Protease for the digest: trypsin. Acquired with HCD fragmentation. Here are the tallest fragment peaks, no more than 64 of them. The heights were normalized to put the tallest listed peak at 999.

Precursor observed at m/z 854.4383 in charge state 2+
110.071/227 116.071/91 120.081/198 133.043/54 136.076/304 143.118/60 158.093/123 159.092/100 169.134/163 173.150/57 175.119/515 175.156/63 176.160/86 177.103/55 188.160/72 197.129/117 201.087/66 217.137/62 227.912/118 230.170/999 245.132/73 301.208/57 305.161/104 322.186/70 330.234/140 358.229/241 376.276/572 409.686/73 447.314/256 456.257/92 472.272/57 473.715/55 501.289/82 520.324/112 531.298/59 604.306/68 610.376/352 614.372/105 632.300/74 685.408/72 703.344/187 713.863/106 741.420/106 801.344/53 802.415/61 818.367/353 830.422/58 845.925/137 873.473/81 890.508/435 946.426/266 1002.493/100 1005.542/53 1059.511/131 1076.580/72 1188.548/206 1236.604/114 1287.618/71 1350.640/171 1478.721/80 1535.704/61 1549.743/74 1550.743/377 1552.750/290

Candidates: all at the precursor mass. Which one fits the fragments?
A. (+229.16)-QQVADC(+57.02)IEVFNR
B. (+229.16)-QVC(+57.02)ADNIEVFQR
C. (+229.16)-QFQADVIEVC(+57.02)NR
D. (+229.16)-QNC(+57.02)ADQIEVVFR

Answer: D ((+229.16)-QNC(+57.02)ADQIEVVFR). Looking at matched b and y ions, we get 3 for A, 3 for B, 3 for C and 17 for D.

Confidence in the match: 0.99
Peak assignments:
tag ion 230.170
y1 175.119
y7 890.508
b5 818.367
b6 946.426
b1 358.229
b8 1188.548
imm F 120.081
b4 703.344
y11 1350.640
a1 330.234
parent-NH3^2 845.925
b7 1059.511
y1-NH3 158.093
y10 1236.604
y4 520.324
y2-NH3 305.161
y7-NH3 873.473
b3 632.300
y9 1076.580
b9 1287.618
y2 322.186
a3 604.306
b2 472.272
imm C(cam) 133.043
y8 1005.542
b5-NH3 801.344